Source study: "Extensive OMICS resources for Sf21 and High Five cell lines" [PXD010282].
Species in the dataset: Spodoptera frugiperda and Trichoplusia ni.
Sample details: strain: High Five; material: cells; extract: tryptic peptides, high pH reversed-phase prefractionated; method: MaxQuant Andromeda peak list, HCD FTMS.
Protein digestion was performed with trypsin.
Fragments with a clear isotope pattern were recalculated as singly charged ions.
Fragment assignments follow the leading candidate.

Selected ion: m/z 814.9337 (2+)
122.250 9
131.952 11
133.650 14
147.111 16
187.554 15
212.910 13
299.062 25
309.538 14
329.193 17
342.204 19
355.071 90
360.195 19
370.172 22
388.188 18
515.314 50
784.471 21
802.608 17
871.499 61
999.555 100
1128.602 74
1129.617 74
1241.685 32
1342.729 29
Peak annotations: 999.555 [y10], 1128.602 [y11], 871.499 [y9], 1241.685 [y12], 1342.729 [y13], 370.172 [b4-18], 784.471 [y8], 329.193 [y3]
Leading candidate: ASQTLEQSTGLAIGPR
Match confidence: probable
Mods: none
Calculated mass: 1627.8529 Da
Precursor error: -0.1 ppm
Explained intensity: 47%
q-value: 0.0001